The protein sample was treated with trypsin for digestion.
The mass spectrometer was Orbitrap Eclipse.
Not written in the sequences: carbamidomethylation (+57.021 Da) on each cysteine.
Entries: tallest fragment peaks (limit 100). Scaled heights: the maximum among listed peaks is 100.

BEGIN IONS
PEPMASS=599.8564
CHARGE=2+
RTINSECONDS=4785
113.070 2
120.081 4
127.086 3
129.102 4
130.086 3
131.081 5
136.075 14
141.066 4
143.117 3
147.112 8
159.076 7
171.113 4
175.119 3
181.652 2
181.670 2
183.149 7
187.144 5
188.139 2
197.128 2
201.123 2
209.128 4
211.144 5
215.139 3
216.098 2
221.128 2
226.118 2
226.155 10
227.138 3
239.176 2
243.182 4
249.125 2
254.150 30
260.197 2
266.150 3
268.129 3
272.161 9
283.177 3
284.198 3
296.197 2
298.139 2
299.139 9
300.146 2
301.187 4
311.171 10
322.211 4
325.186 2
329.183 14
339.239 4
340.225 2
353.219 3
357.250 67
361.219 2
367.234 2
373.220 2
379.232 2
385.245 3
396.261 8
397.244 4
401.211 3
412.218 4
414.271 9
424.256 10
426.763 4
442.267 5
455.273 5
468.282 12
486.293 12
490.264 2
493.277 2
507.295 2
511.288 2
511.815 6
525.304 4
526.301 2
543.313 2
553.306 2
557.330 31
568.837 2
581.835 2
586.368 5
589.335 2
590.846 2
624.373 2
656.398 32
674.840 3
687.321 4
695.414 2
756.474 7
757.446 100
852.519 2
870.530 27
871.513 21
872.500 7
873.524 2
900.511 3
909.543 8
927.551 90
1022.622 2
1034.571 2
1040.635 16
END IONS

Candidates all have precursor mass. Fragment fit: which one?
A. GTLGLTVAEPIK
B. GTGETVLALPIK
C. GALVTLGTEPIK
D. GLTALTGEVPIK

Candidate A: GTLGLTVAEPIK. Matched b and y ions stand at 15 for A, 6 for B, 7 for C and 7 for D.

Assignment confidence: firm
Peak assignments: {"y1-H2O": 129.102, "y1-NH3": 130.086, "a2": 131.081, "b2-H2O": 141.066, "LG-CO internal": 143.117, "y1": 147.112, "b2": 159.076, "LG internal": 171.113, "PI-CO internal": 183.149, "TL-CO internal": 187.144, "TL-H2O internal": 197.128, "TV internal": 201.123, "PI internal": 211.144, "TL internal": 215.139, "b3-H2O": 254.150, "y2": 260.197, "b3": 272.161, "LGL internal": 284.198, "AEP internal": 298.139, "a4": 301.187, "b4-H2O": 311.171, "b4": 329.183, "y3-H2O": 339.239, "y3-NH3": 340.225, "y3": 357.250, "TLGL internal": 385.245, "a5": 414.271, "b5-H2O": 424.256, "y8-H2O(2+)": 426.763, "b5": 442.267, "y9-H2O(2+)": 455.273, "y4-H2O": 468.282, "y4": 486.293, "y10-H2O(2+)": 511.815, "b6-H2O": 525.304, "b6": 543.313, "y5": 557.330, "precursor-H2O(2+)": 590.846, "b7-H2O": 624.373, "y6": 656.398, "b8-H2O": 695.414, "y7": 757.446, "y8-H2O": 852.519, "y8": 870.530, "y9-H2O": 909.543, "y9": 927.551, "y10-H2O": 1022.622, "y10": 1040.635}